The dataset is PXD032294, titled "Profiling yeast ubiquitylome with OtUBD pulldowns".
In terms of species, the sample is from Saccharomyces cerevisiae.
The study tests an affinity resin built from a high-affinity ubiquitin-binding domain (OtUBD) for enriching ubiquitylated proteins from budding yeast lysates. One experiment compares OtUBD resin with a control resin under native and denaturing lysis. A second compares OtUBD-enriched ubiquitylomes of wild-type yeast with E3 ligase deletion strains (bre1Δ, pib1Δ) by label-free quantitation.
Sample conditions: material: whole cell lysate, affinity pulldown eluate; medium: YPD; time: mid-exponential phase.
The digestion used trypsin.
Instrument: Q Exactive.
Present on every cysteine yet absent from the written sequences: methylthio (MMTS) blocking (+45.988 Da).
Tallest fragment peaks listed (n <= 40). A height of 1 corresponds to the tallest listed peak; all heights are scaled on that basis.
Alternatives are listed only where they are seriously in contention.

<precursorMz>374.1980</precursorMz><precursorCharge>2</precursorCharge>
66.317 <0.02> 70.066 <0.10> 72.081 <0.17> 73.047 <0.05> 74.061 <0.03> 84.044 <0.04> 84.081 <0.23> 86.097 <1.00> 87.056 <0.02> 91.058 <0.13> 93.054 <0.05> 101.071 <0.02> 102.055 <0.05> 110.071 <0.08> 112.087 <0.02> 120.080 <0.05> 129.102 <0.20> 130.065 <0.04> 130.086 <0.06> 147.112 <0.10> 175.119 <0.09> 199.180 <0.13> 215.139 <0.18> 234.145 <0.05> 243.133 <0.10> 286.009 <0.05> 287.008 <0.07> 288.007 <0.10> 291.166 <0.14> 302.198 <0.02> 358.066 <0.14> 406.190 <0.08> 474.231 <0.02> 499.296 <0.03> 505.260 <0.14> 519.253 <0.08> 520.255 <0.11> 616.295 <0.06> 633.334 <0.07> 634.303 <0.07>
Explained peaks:
147.112  y1
234.145  y2
291.166  y3
406.190  y4
505.260  y5
634.303  y6
243.133  b2
129.102  y1-H2O
130.086  y1-NH3
616.295  y6-H2O
215.139  a2
72.081  immonium V
84.044  immonium E-H2O
84.081  immonium K-NH3
86.097  immonium L/I
102.055  immonium E
Putative IDs: {"LEVDGSK": "99%"}
PTMs: none | Monoisotopic mass: 746.3810 Da | Mass error: +0.6 ppm | Bonds covered: 6 of 6 | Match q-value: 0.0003 | From protein: Probable alpha-1,6-mannosyltransferase MNN11 (MNN11, P46985) | Order taken from the database: none